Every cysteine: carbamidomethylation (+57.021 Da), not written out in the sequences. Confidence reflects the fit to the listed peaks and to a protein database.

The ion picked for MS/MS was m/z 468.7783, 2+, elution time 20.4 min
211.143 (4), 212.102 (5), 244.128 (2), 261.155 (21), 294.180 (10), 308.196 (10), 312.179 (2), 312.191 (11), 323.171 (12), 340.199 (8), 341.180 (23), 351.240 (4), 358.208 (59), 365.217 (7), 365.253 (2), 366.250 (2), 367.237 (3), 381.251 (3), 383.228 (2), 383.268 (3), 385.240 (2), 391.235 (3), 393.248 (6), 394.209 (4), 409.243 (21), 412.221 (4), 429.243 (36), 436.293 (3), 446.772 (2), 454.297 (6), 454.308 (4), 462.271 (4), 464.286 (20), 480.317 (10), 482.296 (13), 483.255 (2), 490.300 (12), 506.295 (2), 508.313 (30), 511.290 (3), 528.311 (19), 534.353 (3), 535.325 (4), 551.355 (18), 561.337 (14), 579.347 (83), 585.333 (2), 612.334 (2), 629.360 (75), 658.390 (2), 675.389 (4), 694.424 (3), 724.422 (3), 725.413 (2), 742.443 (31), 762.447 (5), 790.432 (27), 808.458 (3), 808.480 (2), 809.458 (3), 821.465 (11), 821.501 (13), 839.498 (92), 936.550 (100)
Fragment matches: y2 = 261.155, y3 = 358.208, y4 = 429.243, y5 = 528.311, y6 = 629.360, y7 = 742.443, y8 = 839.498, b3 = 308.196, b4 = 409.243, b5 = 508.313, b6 = 579.347, b8 = 790.432, y2-NH3 = 244.128, y3-H2O = 340.199, y3-NH3 = 341.180, y4-NH3 = 412.221, y5-NH3 = 511.290, y6-NH3 = 612.334, y7-NH3 = 725.413, b4-H2O = 391.235, b5-H2O = 490.300, b6-H2O = 561.337, b7-H2O = 658.390, a4 = 381.251, a5 = 480.317, a6 = 551.355, a8 = 762.447, parent = 936.550, int. PI = 211.143, int. PN = 212.102, int. PIT-H2O = 294.180, int. PIT = 312.191, int. ITVA = 385.240, int. PITVA = 482.296
Candidate: PPITVAPNK (prob. 0.99)
PTMs: none | Molecular formula: C43H73N11O12 | Bond coverage: 8 of 8 | Neutral mass: 935.542 Da | Order not shown by the fragments: none

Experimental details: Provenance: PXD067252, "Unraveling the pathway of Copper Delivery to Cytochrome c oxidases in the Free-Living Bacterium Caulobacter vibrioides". organism=Caulobacter vibrioides NA1000. Digestion enzyme: trypsin. Measured on timsTOF Pro.